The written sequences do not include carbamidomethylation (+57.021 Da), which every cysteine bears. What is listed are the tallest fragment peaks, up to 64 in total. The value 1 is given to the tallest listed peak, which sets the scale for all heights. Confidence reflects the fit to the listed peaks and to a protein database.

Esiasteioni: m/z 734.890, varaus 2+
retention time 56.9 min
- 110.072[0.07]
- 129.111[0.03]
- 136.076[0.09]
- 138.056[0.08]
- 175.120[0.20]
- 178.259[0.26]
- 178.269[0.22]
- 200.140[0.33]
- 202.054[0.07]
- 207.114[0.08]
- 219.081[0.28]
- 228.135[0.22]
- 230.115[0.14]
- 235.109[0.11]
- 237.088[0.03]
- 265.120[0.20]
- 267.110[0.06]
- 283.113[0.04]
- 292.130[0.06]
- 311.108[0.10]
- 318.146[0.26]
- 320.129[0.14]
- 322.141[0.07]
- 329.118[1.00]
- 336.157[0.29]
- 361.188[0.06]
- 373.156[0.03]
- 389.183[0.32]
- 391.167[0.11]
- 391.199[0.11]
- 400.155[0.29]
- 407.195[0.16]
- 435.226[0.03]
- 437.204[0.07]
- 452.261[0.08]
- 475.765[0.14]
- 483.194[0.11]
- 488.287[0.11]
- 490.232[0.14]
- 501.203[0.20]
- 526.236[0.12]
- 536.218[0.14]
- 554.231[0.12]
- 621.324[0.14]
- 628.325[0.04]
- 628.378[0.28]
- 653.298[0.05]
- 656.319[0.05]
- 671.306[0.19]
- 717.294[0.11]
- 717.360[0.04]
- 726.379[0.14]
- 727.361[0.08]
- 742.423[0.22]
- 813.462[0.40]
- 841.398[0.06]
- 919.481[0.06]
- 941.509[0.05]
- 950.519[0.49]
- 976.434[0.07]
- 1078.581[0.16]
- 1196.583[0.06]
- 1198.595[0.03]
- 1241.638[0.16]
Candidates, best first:
1) NIYQHANPSAVVR	99%
Elemental formula: C64H101N21O19
Calculated monoisotopic mass: 1467.7583 Da
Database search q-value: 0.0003
Protein's organism: Rhizobium etli
Ions assigned:
- 110.072[0.07] "immonium H"
- 129.111[0.03] "none"
- 136.076[0.09] "immonium Y"
- 138.056[0.08] "none"
- 175.120[0.20] "y1"
- 178.259[0.26] "none"
- 178.269[0.22] "none"
- 200.140[0.33] "a2"
- 202.054[0.07] "none"
- 207.114[0.08] "none"
- 219.081[0.28] "none"
- 228.135[0.22] "b2"
- 230.115[0.14] "none"
- 235.109[0.11] "none"
- 237.088[0.03] "none"
- 265.120[0.20] "none"
- 267.110[0.06] "none"
- 283.113[0.04] "none"
- 292.130[0.06] "none"
- 311.108[0.10] "none"
- 318.146[0.26] "none"
- 320.129[0.14] "none"
- 322.141[0.07] "none"
- 329.118[1.00] "none"
- 336.157[0.29] "none"
- 361.188[0.06] "none"
- 373.156[0.03] "none"
- 389.183[0.32] "none"
- 391.167[0.11] "none"
- 391.199[0.11] "b3"
- 400.155[0.29] "none"
- 407.195[0.16] "none"
- 435.226[0.03] "none"
- 437.204[0.07] "none"
- 452.261[0.08] "none"
- 475.765[0.14] "y9 2+"
- 483.194[0.11] "none"
- 488.287[0.11] "none"
- 490.232[0.14] "none"
- 501.203[0.20] "none"
- 526.236[0.12] "none"
- 536.218[0.14] "none"
- 554.231[0.12] "none"
- 621.324[0.14] "y11 2+"
- 628.325[0.04] "a5"
- 628.378[0.28] "y6"
- 653.298[0.05] "none"
- 656.319[0.05] "b5"
- 671.306[0.19] "none"
- 717.294[0.11] "none"
- 717.360[0.04] "none"
- 726.379[0.14] "parent-NH3 2+"
- 727.361[0.08] "b6"
- 742.423[0.22] "y7"
- 813.462[0.40] "y8"
- 841.398[0.06] "b7"
- 919.481[0.06] "none"
- 941.509[0.05] "none"
- 950.519[0.49] "y9"
- 976.434[0.07] "none"
- 1078.581[0.16] "y10"
- 1196.583[0.06] "none"
- 1198.595[0.03] "none"
- 1241.638[0.16] "y11"

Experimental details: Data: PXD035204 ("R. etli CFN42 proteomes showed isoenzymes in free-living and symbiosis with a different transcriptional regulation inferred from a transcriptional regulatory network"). The sample material stems from Rhizobium etli CFN 42. Sample details: strain: CFN42; material: bacteroids from root nodules; setting: symbiosis with Phaseolus vulgaris; time: 18 days post-inoculation. The sample was digested using trypsin. The spectra come from LTQ, and fragmentation was by HCD.